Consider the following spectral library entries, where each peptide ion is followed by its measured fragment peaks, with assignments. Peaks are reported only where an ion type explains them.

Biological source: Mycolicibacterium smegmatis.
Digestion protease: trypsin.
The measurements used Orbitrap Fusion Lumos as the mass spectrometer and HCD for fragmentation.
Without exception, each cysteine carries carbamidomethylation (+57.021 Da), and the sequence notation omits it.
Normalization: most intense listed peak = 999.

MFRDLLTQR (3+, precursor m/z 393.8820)
(175.118 402) (y1)
(303.175 183) (y2)
(404.223 711) (y3)
(419.202 101) (FRD internal)
(451.261 91) (y7++)
(515.791 175) (y8-H2O++)
(524.796 999) (y8++)
(550.242 383) (b4)
(630.385 123) (y5)
(635.328 159) (a5)
(663.325 263) (b5)
Confidence in the match: high